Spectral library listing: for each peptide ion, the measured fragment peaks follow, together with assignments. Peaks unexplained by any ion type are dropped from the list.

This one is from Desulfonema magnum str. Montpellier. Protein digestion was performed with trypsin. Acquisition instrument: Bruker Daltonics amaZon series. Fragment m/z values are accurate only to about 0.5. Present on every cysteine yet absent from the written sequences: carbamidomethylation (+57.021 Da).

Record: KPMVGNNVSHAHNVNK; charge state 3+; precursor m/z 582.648
(226.1,4) <b2>
(410.2,19) <y7(2+)>
(540.2,37) <y15(3+)>
(568.5,11) <b11(2+)>
(577.0,100) <precursor-H2O(3+)>
(611.4,7) <y5>
(695.5,10) <y13(2+)>
(734.8,12) <b14-H2O(2+) or b14-NH3(2+)>
(743.4,12) <b14(2+)>
(792.3,10) <b15-NH3(2+)>
(809.4,40) <y15(2+)>
(1064.6,10) <b10>
(1520.8,21) <y14>
Match confidence: 0.99

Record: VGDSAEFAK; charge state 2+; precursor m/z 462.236
(147.1,8) <y1>
(218.0,9) <y2>
(272.0,22) <b3>
(341.0,6) <b4-H2O>
(359.1,8) <b4>
(365.2,19) <y3>
(375.3,3) <y7-H2O(2+)>
(402.2,2) <a5>
(403.7,12) <y8-H2O(2+)>
(412.1,2) <b5-H2O>
(430.2,16) <b5>
(453.3,100) <precursor-H2O(2+)>
(494.3,15) <y4>
(541.2,2) <b6-H2O>
(559.3,5) <b6>
(565.4,24) <y5>
(652.3,28) <y6>
(706.2,2) <b7>
(759.3,8) <b8-H2O>
(767.3,32) <y7>
(777.3,7) <b8>
(824.4,37) <y8>
Match confidence: 0.99

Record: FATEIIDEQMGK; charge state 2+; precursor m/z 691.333
(147.1,5) <y1>
(204.0,9) <y2>
(335.2,21) <y3>
(431.3,8) <b4-H2O>
(446.2,7) <y4-NH3>
(463.3,10) <y4>
(534.3,16) <a5>
(544.3,16) <b5-H2O>
(562.3,25) <b5>
(573.6,16) <y10-H2O(2+)>
(582.0,34) <y10(2+)>
(592.4,13) <y5>
(657.3,14) <b6-H2O>
(675.4,24) <b6>
(682.4,100) <precursor-H2O(2+)>
(707.4,56) <y6>
(820.4,62) <y7>
(901.4,5) <b8-H2O>
(919.3,19) <b8>
(933.5,27) <y8>
(1163.5,7) <y10>
(1164.6,5) <y10+i>
(1178.6,19) <b10>
(1179.7,6) <b10+i>
Match confidence: 0.99

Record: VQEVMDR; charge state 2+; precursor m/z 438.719
(175.0,5) <y1>
(210.9,24) <b2-NH3>
(228.0,66) <b2>
(290.1,6) <y2>
(357.2,28) <b3>
(389.7,16) <y6(2+)>
(456.3,5) <b4>
(520.3,47) <y4>
(631.4,9) <y5-H2O>
(649.3,100) <y5>
(702.5,4) <b6>
Match confidence: 0.95